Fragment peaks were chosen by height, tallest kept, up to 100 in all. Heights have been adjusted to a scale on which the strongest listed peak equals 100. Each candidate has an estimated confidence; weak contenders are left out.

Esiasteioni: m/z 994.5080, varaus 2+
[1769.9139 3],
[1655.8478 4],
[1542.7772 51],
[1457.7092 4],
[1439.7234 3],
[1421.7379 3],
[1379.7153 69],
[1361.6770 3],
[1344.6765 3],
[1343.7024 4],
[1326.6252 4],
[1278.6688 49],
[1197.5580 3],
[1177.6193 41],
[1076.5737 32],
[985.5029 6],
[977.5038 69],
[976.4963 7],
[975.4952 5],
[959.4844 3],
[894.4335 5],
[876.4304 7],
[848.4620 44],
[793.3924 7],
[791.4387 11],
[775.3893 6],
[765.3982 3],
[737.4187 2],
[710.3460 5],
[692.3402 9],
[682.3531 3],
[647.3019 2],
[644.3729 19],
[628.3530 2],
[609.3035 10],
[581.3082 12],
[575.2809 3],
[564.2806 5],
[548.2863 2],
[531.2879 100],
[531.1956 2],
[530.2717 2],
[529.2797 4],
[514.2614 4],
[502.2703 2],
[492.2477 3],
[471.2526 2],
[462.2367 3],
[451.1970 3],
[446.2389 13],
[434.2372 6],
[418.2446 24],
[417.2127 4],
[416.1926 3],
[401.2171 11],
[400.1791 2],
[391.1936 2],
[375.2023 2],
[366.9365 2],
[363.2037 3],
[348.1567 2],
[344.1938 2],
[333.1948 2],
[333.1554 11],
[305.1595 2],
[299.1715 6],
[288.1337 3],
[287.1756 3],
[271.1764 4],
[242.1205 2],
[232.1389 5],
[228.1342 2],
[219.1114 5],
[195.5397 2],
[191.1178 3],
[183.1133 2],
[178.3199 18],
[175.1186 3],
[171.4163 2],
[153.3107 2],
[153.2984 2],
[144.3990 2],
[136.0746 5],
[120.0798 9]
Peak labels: y1 175.1186, y2 232.1389, y4 434.2372, y5 531.2879, y6 644.3729, y7 791.4387, y8 848.4620, y9 977.5038, y10 1076.5737, y11 1177.6193, y12 1278.6688, y13 1379.7153, y14 1542.7772, y17 1769.9139, b2 219.1114, b4 333.1554, b5 446.2389, b6 609.3035, b7 710.3460, y4-NH3 417.2127, y5-NH3 514.2614, y9-H2O 959.4844, y10-NH3 2+ 530.2717, b7-H2O 692.3402, b8-H2O 793.3924, b9-H2O 894.4335, b13-H2O 1326.6252, b14-H2O 1439.7234, a2 191.1178, a4 305.1595, a5 418.2446, a6 581.3082, a7 682.3531, precursor-H2O 2+ 985.5029, int. GGL 228.1342, int. AGGL 299.1715, immonium F 120.0798, immonium Y 136.0746
Likeliest peptide: FAGGLYTTTVEGFIPTTGR 99%
Mods: none; Elemental formula: C91H138N22O28; Calculated monoisotopic mass: 1987.0051 Da; Explained intensity: 81%; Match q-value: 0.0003

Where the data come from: Species listed for the study: Yarrowia lipolytica and Rhodotorula toruloides. Sample details: strain: IFO0880; material: cells; method: label-free data-dependent acquisition, Orbitrap Fusion Lumos. Protease for the digest: trypsin. How were the ions fragmented? By HCD.